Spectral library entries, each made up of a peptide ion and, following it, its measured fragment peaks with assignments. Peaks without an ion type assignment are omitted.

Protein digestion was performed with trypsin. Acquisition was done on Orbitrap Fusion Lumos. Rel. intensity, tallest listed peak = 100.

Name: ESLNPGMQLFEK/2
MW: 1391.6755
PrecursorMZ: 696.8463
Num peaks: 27
129.102 25 y1-H2O
130.086 8 y1-NH3
147.113 19 y1
173.128 11 int(SL-CO)
183.113 5 int(SL-H2O)
189.087 8 a2
199.071 16 b2-H2O
200.140 5 int(LN-CO)
201.123 12 int(SL)
212.103 5 int(NP)
217.082 17 b2
228.134 16 int(LN)
258.145 8 y2-H2O
312.156 16 b3-H2O
414.182 15 int(PGMQ)
423.223 9 y3
426.198 5 b4-H2O
475.246 20 y8^2
527.267 10 int(PGMQL)
536.309 11 y4
664.364 8 y5
674.335 8 int(PGMQLF)
795.409 9 y6
852.430 20 y7
949.483 100 y8
1046.500 6 y9-NH3
1063.527 21 y9
Match confidence: 99%